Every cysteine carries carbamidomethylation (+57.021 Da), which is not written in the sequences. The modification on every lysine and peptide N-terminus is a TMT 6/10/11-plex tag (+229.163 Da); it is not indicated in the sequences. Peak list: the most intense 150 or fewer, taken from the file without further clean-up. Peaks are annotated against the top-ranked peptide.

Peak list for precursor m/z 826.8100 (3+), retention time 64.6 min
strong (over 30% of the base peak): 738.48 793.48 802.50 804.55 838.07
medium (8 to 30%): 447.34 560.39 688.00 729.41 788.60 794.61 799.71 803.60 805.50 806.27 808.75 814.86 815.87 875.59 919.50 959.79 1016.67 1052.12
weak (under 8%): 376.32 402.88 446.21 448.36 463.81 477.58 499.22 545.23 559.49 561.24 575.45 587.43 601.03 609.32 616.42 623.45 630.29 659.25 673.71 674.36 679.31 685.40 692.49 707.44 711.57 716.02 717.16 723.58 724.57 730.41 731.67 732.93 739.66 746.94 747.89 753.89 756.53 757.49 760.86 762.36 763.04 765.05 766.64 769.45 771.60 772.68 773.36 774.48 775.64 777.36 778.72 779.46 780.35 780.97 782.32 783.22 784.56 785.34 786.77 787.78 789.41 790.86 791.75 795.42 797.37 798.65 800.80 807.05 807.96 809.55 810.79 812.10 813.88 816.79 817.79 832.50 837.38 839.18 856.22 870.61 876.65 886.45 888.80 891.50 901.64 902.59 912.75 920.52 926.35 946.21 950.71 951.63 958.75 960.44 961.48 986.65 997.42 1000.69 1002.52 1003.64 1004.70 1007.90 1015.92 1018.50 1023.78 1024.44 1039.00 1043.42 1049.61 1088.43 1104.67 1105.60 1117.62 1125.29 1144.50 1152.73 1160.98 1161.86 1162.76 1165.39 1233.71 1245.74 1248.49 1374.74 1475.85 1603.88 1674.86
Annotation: 376.32 -> y1, 447.34 -> y2, 560.39 -> y3, 707.44 -> y4, 804.55 -> y5, 875.59 -> y6, 1003.64 -> y7, 1104.67 -> y8, 1233.71 -> y9, 775.64 -> b3, 919.50 -> b5, 1016.67 -> b6, 1117.62 -> b7, 1245.74 -> b8, 623.45 -> b8^2+, 1374.74 -> b9, 688.00 -> b9^2+, 738.48 -> b10^2+, 802.50 -> b11^2+, 1674.86 -> b12, 838.07 -> b12^2+, 959.79 -> b14^2+, 1052.12 -> b16^2+, 986.65 -> y7-NH3, 902.59 -> b5-NH3, 729.41 -> b10-H2O^2+, 793.48 -> b11-H2O^2+, 448.36 -> y2 M+1, 561.24 -> y3 M+1, 805.50 -> y5 M+1, 876.65 -> y6 M+1, 920.52 -> b5 M+1, 1004.70 -> y7 M+1, 1105.60 -> y8 M+1
Matches:
1) KSTGSPTQETQAPFIAK: 99%
Formula: C102[13C]12H187N24[15N]3O33
Calculated mass: 2477.4098 Da
Share of listed intensity explained: 58%
Protein: Isoform 2 of Zinc finger protein 185 (ZNF185, O15231-2)
Protein positions: 62-78
Species: Homo sapiens
Neutral mass: 2477.408 Da
Order taken from the database: K1-T3, G4-S5

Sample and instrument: This sample is of Homo sapiens origin. Sample conditions: fraction: 17. The proteins were cleaved with trypsin. The instrument was Orbitrap Fusion Lumos, and the fragmentation method was CID. Fragment masses are of low resolution, good to about 0.5 m/z.